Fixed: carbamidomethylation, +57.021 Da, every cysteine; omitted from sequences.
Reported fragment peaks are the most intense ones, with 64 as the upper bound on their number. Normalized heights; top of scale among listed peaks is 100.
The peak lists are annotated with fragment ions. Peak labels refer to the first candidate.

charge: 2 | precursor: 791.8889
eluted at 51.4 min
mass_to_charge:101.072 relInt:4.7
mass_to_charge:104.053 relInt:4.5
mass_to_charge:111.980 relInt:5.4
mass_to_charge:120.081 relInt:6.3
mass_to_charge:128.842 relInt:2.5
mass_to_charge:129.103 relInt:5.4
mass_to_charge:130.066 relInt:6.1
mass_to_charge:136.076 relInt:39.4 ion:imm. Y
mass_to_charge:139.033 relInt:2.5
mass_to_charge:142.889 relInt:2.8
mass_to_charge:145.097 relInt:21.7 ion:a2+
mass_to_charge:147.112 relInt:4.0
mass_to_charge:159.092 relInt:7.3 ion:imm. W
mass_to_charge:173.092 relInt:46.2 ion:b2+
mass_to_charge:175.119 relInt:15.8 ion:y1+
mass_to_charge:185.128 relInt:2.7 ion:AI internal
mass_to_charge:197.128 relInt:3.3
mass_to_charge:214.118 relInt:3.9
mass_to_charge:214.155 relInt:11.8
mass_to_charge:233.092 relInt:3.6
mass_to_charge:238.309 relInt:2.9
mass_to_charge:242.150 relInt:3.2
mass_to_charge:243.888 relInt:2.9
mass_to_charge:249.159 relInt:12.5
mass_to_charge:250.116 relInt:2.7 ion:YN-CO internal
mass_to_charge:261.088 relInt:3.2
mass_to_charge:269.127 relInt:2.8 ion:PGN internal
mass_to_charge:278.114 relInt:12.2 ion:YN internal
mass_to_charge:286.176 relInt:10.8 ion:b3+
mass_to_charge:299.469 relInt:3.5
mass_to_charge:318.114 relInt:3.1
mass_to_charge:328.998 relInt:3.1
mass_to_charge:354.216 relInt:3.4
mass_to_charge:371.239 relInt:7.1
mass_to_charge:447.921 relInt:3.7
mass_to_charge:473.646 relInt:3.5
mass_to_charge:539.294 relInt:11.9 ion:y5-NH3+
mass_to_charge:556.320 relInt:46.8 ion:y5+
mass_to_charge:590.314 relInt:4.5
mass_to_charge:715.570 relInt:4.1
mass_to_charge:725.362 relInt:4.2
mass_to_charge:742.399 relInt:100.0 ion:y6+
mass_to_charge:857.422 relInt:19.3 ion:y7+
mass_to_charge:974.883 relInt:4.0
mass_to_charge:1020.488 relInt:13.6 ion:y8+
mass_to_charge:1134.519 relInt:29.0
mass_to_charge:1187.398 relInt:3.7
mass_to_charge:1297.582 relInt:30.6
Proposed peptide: TAIYNYDWPGNIR, 99%
Modifications: none | Molecular formula: C73H103N19O21 | Intensity explained: 64% | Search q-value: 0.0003 | Source protein: Sigma-54 dependent transcriptional regulator/response regulator (TPE_2216, S5ZWD4) | Protein positions: 349-361 | Order taken from the database: T1-A2, Y4-N5, P9-I12

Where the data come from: Recorded for this sample: organism: Treponema pedis; material: cell pellet. The protease used was trypsin. The mass spectrometer was Q Exactive.